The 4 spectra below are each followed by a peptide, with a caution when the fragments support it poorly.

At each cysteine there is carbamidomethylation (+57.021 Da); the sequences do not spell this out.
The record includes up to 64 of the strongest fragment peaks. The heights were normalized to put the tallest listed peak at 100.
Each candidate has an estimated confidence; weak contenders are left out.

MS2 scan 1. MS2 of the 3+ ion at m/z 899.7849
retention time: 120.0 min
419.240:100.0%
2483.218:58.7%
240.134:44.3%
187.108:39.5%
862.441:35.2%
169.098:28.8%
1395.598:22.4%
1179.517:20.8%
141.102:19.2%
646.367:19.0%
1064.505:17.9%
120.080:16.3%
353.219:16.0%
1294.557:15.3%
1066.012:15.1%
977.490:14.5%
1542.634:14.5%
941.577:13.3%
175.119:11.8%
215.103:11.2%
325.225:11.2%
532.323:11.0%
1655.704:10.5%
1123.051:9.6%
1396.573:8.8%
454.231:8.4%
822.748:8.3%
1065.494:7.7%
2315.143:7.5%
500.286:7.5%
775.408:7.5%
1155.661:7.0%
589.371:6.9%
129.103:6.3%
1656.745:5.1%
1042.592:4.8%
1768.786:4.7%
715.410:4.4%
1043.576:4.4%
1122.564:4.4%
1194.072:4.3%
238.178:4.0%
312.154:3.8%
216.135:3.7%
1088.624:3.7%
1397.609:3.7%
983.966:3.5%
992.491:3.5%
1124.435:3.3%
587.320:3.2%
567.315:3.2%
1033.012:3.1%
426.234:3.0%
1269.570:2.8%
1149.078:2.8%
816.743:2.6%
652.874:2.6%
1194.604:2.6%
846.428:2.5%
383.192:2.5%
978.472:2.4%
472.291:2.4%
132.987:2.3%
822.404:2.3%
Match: DVPAALFSKLLFTDDSDSENLPFR [99%]
Calculated mass: 2696.3334 Da
Intensity explained: 77%
Order not fixed by the main ion series: D1-V2, S8-L10, S16-D17, P22-F23
Peaks accounted for:
mz,ion
175.119,y1+
419.240,y3+
532.323,y4+
646.367,y5+
775.408,y6+
862.441,y7+
1064.505,y9+
1179.517,y10+
1294.557,y11+
1395.598,y12+
992.491,y17++
1066.012,y18++
1122.564,y19++
2315.143,y20+
2483.218,y22+
215.103,b2+
312.154,b3+
383.192,b4+
454.231,b5+
567.315,b6+
1042.592,b10+
1155.661,b11+
983.966,y17-NH3++
1149.078,y20-H2O++
187.108,a2+
426.234,a5+
141.102,internal PA-CO
169.098,internal PA
216.135,internal SK
240.134,internal PAA
353.219,internal PAAL
500.286,internal PAALF
587.320,internal PAALFS
120.080,immonium F

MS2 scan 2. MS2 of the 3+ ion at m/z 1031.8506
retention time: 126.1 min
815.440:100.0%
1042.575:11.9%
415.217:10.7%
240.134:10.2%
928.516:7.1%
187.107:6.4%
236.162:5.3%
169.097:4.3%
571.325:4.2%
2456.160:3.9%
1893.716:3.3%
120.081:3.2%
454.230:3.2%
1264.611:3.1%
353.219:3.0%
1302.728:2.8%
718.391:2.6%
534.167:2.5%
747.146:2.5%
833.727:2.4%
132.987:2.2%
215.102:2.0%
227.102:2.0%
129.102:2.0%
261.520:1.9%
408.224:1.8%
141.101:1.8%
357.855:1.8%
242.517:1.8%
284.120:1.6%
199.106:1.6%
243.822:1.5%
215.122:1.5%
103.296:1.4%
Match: DVPAALFSKLLFTDDSDSENLPFRPEGL [90%]
Calculated mass: 3092.5342 Da
Intensity explained: 82%
Termini: one end was not made by the enzyme
Order not fixed by the main ion series: D1-V2, P3-A5, L6-L10, L11-F12, T13-N20, P25-L28
Peaks accounted for:
mz,ion
415.217,y4+
571.325,y5+
718.391,y6+
815.440,y7+
408.224,y7++
928.516,y8+
215.102,b2+
454.230,b5+
1042.575,b10+
1302.728,b12+
187.107,a2+
141.101,internal PA-CO
169.097,internal PA
199.106,internal PE-CO
227.102,internal PE
240.134,internal PAA
353.219,internal PAAL
120.081,immonium F

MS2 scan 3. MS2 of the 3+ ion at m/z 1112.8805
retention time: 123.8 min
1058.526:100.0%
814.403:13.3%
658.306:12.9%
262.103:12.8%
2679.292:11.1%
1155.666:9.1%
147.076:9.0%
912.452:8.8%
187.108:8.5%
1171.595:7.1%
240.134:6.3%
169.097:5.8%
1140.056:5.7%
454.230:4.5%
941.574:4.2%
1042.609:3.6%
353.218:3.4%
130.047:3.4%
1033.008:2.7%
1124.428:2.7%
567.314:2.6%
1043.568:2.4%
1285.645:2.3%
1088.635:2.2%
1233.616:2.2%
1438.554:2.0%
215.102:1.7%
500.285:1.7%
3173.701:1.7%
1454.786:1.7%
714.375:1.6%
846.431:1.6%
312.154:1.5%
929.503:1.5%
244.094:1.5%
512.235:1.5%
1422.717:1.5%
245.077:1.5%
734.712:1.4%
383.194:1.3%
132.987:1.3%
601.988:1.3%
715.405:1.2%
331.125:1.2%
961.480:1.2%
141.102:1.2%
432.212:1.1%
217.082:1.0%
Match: DVPAALFSKLLFTDDSDSENLPFRPEGLDQ [99%]
Calculated mass: 3335.6198 Da
Intensity explained: 86%
Termini: one end was not made by the enzyme
Order not fixed by the main ion series: D1-V2, S8-K9, F12-E19, P25-E26, G27-L28
Peaks accounted for:
mz,ion
147.076,y1+
262.103,y2+
432.212,y4+
658.306,y6+
814.403,y7+
961.480,y8+
1058.526,y9+
1171.595,y10+
1285.645,y11+
215.102,b2+
312.154,b3+
383.194,b4+
454.230,b5+
567.314,b6+
714.375,b7+
929.503,b9+
1042.609,b10+
1155.666,b11+
1140.056,b21++
2679.292,b24+
130.047,y1-NH3+
244.094,y2-H2O+
245.077,y2-NH3+
187.108,a2+
141.102,internal PA-CO
169.097,internal PA
217.082,internal TD
240.134,internal PAA
331.125,internal SEN
353.218,internal PAAL
500.285,internal PAALF
512.235,internal PEGLD

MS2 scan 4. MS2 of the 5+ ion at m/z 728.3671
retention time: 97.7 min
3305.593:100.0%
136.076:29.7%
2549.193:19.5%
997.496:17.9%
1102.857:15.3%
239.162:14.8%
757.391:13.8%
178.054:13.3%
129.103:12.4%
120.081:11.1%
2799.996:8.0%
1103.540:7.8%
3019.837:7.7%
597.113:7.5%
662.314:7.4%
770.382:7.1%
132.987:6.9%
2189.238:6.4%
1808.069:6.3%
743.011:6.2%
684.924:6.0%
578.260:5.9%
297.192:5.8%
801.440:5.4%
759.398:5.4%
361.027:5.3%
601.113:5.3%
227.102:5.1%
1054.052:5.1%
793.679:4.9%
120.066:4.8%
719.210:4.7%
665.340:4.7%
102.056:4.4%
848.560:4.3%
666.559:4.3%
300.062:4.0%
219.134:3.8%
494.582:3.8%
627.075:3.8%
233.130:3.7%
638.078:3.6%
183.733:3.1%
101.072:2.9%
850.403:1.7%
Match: TISAKTHNSALEYN(+0.98)IFEGMECRGSPLVVISQGK [30%]; alternatively TISAKTHN(+0.98)SALEYNIFEGMECRGSPLVVISQGK [20%]; alternatively TISAKTHNSALEYNIFEGMECRGSPLVVISQGK with an M+1 precursor [10%]; alternatively other [40%]
Peaks accounted for under the best match:
mz,ion
997.496,y18++
665.340,y18+++
1054.052,y19++
1102.857,b30+++
129.103,y1-H2O+
101.072,immonium Q
102.056,immonium E
120.081,immonium F
136.076,immonium Y

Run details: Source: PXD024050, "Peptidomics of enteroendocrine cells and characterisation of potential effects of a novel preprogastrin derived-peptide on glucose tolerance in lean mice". Material from Mus musculus was analysed. Protease for the digest: trypsin. The mass spectrometer was Q Exactive.